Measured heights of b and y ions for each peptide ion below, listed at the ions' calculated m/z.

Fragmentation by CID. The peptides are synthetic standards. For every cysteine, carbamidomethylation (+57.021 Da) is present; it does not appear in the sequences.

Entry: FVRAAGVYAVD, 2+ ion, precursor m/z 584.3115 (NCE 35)
233.113	60	y2+
304.150	20	y3+
403.245	10	b3+
467.214	140	y4+
468.259	579	b9++
510.777	30	y10++
517.793	999	b10++
545.319	20	b5+
566.282	70	y5+
701.409	170	b7+
864.473	50	b8+
921.479	20	y9+
935.510	250	b9+

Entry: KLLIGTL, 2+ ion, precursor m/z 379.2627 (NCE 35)
132.102	210	y1+
233.150	53	y2+
242.186	105	b2+
290.171	631	y3+
313.715	53	b6++
355.270	421	b3+
403.255	473	y4+
468.354	999	b4+
516.339	210	y5+
525.376	53	b5+
626.424	841	b6+

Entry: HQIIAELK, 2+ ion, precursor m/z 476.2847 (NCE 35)
147.113	60	y1+
260.197	689	y2+
266.125	270	b2+
343.726	20	y6++
379.209	90	b3+
389.239	30	y3+
407.755	30	y7++
460.277	90	y4+
492.293	60	b4+
563.330	60	b5+
573.361	160	y5+
686.445	759	y6+
692.373	999	b6+
805.457	210	b7+
814.503	519	y7+

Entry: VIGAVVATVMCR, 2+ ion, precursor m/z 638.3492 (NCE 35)
213.160	50	b2+
270.181	70	b3+
335.150	200	y2+
341.218	160	b4+
369.175	20	y6++
440.287	410	b5+
466.190	589	y3+
468.244	20	y8++
503.762	20	y9++
532.273	50	y10++
539.355	390	b6+
565.258	370	y4+
588.815	40	y11++
610.392	440	b7+
666.306	589	y5+
711.440	150	b8+
737.343	779	y6+
810.508	210	b9+
836.412	999	y7+
935.480	380	y8+
941.549	110	b10+
1006.517	40	y9+
1063.539	360	y10+
1101.579	70	b11+

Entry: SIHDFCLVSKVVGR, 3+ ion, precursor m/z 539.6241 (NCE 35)
323.206	71	y6++
331.209	71	y3+
338.182	71	b3+
372.740	36	y7++
430.277	178	y4+
453.209	36	b4+
509.297	71	y9++
558.372	36	y5+
582.832	214	y10++
640.345	820	y11++
645.404	214	y6+
708.874	999	y12++
873.392	71	b7+
972.461	71	b8+

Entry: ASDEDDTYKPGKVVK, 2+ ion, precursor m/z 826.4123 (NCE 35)
246.181	31	y2+
274.103	10	b3+
345.250	71	y3+
403.146	31	b4+
473.345	31	y4+
510.316	61	y9++
518.173	92	b5+
530.366	41	y5+
561.733	10	b10++
567.830	92	y10++
625.343	153	y11++
627.419	999	y6+
633.200	122	b6+
654.291	31	b12++
689.864	408	y12++
703.825	112	b13++
734.247	133	b7+
747.378	224	y13++
753.360	306	b14++
755.514	357	y7+
790.894	102	y14++
897.311	255	b8+
918.577	235	y8+
1019.625	316	y9+
1025.406	82	b9+
1122.459	31	b10+
1134.652	204	y10+
1179.480	10	b11+
1249.679	92	y11+
1307.575	92	b12+
1378.721	20	y12+
1406.643	92	b13+
1505.712	82	b14+

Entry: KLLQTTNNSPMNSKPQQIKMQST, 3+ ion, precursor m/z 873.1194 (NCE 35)
297.649	10	y5++
335.156	31	y3+
343.216	41	b6++
354.191	31	y6++
355.270	72	b3+
400.237	21	b7++
418.221	10	y7++
457.259	72	b8++
466.197	113	y4+
482.250	31	y8++
483.329	62	b4+
500.775	62	b9++
530.776	134	y9++
549.301	72	b10++
584.377	51	b5+
594.292	299	y5+
594.824	165	y10++
614.821	51	b11++
638.340	62	y11++
671.843	51	b12++
685.424	134	b6+
695.361	124	y12++
707.376	31	y6+
715.359	165	b13++
760.882	82	y13++
779.406	165	b14++
799.467	227	b7+
809.408	412	y14++
827.933	525	b15++
835.434	196	y7+
852.924	536	y15++
891.962	82	b16++
909.945	21	y16++
913.510	185	b8+
955.991	175	b17++
963.493	51	y8+
966.967	165	y17++
1000.542	402	b9+
1012.533	299	b18++
1017.491	237	y18++
1060.546	999	y9+
1068.015	484	y19++
1076.581	463	b19++
1097.595	51	b10+
1132.044	299	y20++
1142.101	144	b20++
1188.641	494	y10+
1206.130	350	b21++
1228.635	155	b11+
1245.128	144	y22++
1249.646	175	b22++
1275.673	82	y11+
1342.678	165	b12+
1389.715	21	y12+
1429.710	72	b13+
1520.756	21	y13+
1557.805	62	b14+
1617.809	21	y14+

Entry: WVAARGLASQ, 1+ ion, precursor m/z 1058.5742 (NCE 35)
357.192	80	b3+
428.229	70	b4+
475.251	10	y5+
584.330	519	b5+
631.352	70	y6+
641.352	90	b6+
702.389	90	y7+
754.436	100	b7+
773.426	110	y8+
825.473	220	b8+
872.495	40	y9+
912.505	999	b9+

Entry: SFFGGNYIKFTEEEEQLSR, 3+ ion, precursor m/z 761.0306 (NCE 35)
235.108	40	b2+
262.151	90	y2+
375.235	60	y3+
382.176	30	b3+
439.198	10	b4+
445.714	10	y7++
503.294	110	y4+
560.759	10	y9++
632.336	200	y5+
634.294	30	y10++
696.335	60	b12++
698.341	80	y11++
773.325	20	b7+
825.378	90	b14++
836.415	60	y13++
886.409	30	b8+
890.421	210	y7+
893.436	70	y14++
921.947	120	y15++
950.458	480	y16++
953.928	110	b16++
1010.470	280	b17++
1014.504	60	b9+
1019.464	90	y8+
1023.992	999	y17++
1053.986	140	b18++
1120.512	20	y9+
1161.573	20	b10+
1262.620	10	b11+
1267.580	20	y10+
1391.663	10	b12+

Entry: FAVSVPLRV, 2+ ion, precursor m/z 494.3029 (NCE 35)
219.113	300	b2+
274.187	20	y2+
292.200	10	y5++
318.181	170	b3+
385.250	140	y7++
387.271	400	y3+
405.213	130	b4+
435.763	100	b8++
484.324	999	y4+
504.282	130	b5+
583.393	190	y5+
670.425	589	y6+
769.493	350	y7+
840.530	10	y8+

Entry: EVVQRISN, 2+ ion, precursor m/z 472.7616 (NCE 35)
133.061	26	y1+
220.093	921	y2+
229.118	221	b2+
309.172	130	y5++
328.187	117	b3+
333.177	221	y3+
358.706	895	y6++
363.219	26	b6++
406.735	130	b7++
408.240	65	y7++
456.245	208	b4+
489.278	999	y4+
612.346	78	b5+
617.337	818	y5+
716.405	661	y6+
725.430	402	b6+
812.462	298	b7+

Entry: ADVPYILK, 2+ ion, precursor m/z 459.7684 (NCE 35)
147.113	20	y1+
187.071	110	b2+
260.197	30	y2+
286.140	260	b3+
366.736	280	y6++
536.344	30	y4+
633.397	999	y5+
659.340	20	b6+
732.465	350	y6+
772.424	40	b7+
847.492	20	y7+

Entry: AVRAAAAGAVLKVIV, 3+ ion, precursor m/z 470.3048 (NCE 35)
199.629	20	b4++
231.170	30	y2+
334.696	20	b8++
335.747	61	y6++
370.214	161	b9++
371.265	50	y7++
398.251	50	b4+
399.776	50	y8++
419.748	252	b10++
435.295	40	y9++
458.334	81	y4+
476.290	10	b11++
506.332	30	y11++
540.325	40	b6+
571.418	222	y5+
589.872	272	b13++
611.362	61	b7+
646.414	999	b14++
668.384	30	b8+
670.486	61	y6+
739.421	91	b9+
741.523	10	y7+
838.489	10	b10+

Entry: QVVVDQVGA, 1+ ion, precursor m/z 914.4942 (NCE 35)
327.203	20	b3+
374.203	10	y4+
426.271	40	b4+
489.230	40	y5+
541.298	130	b5+
588.299	60	y6+
669.357	260	b6+
687.367	80	y7+
768.425	999	b7+
825.446	240	b8+